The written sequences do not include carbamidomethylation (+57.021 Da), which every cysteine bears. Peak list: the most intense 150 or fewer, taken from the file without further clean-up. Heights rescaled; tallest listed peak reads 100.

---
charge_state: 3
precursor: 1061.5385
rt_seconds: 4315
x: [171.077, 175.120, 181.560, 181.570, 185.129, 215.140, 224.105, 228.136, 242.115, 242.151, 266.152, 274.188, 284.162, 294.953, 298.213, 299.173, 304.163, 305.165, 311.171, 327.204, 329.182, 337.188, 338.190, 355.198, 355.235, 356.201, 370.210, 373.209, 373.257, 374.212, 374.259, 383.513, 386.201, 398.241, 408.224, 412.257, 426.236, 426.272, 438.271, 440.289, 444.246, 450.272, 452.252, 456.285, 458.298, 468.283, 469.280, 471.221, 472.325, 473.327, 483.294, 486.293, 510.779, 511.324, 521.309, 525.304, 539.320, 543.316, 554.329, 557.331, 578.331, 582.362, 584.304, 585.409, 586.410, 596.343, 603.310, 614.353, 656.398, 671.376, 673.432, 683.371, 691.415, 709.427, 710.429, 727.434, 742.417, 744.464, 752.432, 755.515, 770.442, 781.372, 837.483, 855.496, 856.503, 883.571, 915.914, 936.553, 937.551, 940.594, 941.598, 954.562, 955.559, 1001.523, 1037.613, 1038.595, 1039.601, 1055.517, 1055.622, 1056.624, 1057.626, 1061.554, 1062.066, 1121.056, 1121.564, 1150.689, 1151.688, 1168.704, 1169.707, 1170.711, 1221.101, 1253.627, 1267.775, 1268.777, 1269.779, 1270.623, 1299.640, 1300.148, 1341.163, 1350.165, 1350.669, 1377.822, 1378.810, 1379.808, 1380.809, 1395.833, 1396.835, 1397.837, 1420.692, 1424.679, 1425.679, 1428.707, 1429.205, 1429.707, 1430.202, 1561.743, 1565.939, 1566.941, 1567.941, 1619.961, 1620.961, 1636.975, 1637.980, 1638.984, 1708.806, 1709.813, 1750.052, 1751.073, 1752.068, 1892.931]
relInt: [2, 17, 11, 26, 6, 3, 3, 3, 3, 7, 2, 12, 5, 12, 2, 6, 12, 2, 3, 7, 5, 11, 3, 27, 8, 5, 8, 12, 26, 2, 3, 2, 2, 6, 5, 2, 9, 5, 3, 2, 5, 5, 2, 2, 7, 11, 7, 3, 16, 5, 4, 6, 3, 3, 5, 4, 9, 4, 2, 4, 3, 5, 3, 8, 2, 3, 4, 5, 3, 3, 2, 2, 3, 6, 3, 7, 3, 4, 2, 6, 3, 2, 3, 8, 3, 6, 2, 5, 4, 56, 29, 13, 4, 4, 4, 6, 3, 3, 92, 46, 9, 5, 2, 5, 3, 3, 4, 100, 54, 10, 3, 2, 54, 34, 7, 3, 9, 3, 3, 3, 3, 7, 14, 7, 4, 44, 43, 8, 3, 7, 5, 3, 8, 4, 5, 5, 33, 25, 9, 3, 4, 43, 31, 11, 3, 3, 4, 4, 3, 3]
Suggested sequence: GVK[Acetyl]GTTGTQASFLALFHGNHDK[Acetyl]VEALDER (low)
Matched peaks: y1 (175.120); y2 (304.163); y2 13C (305.165); b3 (327.204); y5 (603.310); y13(2+) (781.372); y8 (1001.523); y10 (1253.627); y22(2+) (1270.623); y24-NH3(2+) (1341.163); y12 (1424.679); y12 13C (1425.679); y26(2+) (1428.707); y26(2+) 13C (1429.205); y26(2+) 13C2 (1429.707); y26(2+) 13C3 (1430.202); y13 (1561.743); y14 (1708.806); y14 13C (1709.813); y16 (1892.931)

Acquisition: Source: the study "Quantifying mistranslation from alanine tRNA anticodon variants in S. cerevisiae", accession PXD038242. The material is from Saccharomyces cerevisiae. Sample conditions: material: cells; medium: medium lacking leucine and uracil. Proteins were subjected to digestion with trypsin. The fragmentation method was HCD, and the measurements were made on Orbitrap Eclipse.